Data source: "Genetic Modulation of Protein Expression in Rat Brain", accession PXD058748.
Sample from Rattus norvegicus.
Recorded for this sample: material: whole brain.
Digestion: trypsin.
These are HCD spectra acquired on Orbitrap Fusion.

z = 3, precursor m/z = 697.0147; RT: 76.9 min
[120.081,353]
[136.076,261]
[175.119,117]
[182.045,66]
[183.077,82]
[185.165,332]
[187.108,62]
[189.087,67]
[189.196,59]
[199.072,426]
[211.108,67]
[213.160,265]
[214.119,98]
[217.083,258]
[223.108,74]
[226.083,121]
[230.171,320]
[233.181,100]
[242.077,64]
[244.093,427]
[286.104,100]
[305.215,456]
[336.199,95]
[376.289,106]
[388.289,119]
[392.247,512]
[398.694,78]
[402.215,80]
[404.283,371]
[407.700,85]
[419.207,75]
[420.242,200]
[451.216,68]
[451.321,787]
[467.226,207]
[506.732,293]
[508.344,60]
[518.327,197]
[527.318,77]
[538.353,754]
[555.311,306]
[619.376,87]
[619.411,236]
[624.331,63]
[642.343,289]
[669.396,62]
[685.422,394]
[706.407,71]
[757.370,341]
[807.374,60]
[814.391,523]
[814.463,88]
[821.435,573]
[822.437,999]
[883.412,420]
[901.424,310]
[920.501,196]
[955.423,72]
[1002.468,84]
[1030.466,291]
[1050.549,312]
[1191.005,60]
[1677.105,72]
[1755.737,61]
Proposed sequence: (tmtpro)-SYSDGSEASSEFSK(tmtpro) (prob. 99%)
Elemental formula: C77[13C]14H139N17[15N]4O34 | Protein match: Oxysterol-binding protein (Osbpl3, D3ZHZ3) | Position in protein: 317-330 | Precursor neutral mass: 2088.022 Da | Order taken from the database: A8-S10
Annotation:
120.081: immonium F
136.076: immonium Y
189.087: int. SE-CO
199.072: int. SE-H2O
217.083: int. SE
305.215: intact tag
392.247: b1
451.321: y1
527.318: a2
538.353: y2
555.311: b2
624.331: b3-H2O
642.343: b3
685.422: y3
757.370: b4
814.391: b5
814.463: y4
883.412: b6-H2O
901.424: b6
1002.468: a7
1030.466: b7